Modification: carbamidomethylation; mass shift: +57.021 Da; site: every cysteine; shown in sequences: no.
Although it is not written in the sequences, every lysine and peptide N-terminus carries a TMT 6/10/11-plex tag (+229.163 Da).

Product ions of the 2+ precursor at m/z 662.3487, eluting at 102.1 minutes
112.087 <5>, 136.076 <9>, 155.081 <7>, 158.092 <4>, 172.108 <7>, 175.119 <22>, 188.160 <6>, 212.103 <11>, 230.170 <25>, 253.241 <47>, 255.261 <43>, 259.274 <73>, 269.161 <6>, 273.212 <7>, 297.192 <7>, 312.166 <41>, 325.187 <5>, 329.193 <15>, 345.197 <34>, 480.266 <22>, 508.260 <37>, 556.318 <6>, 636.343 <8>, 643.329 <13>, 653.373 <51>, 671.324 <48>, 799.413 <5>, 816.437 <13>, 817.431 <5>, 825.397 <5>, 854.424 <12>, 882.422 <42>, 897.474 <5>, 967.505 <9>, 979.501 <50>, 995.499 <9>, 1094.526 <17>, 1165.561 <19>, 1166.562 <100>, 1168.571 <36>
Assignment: DYYPGGLPGR
How sure: 0.99
Calculated mass: 1322.6822 Da | Bond coverage: 8 of 9 | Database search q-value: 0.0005 | Source protein: Fibrillin 1 (MGAL_10B019865, A0A8B6FAX5) | Species: Mytilus galloprovincialis | Order not shown by the fragments: P8-G9
Identified fragments: 175.119 y1 +R, 329.193 y3 +PG, 556.318 y6 +GGL, 653.373 y7 +P, 816.437 y8 +Y, 979.501 y9 +Y, 345.197 b1 +D, 508.260 b2 +Y, 671.324 b3 +Y, 825.397 b5 +PG, 882.422 b6 +G, 995.499 b7 +L, 158.092 y1-NH3, 312.166 y3-NH3, 636.343 y7-NH3, 799.413 y8-NH3, 480.266 a2, 643.329 a3, 854.424 a6, 967.505 a7, 155.081 PG internal, 212.103 PGG internal, 325.187 PGGL internal, 112.087 Imm-R-NH3, 136.076 Imm-Y, 230.170 tag ion

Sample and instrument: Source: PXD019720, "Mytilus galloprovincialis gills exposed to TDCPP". The sample was obtained from Mytilus galloprovincialis. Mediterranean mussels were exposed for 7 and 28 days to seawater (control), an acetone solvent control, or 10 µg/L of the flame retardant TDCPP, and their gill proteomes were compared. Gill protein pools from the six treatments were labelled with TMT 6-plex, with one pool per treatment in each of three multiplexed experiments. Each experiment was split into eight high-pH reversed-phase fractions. Sample details: run type: fraction series; material: gills; mixed conditions: control, solvent control (acetone) and TDCPP 10 µg/L at 7 and 28 days; extract: high pH reversed-phase peptide fraction; fraction: fraction 3. Digestion was done with trypsin. The data come from LTQ Orbitrap Elite.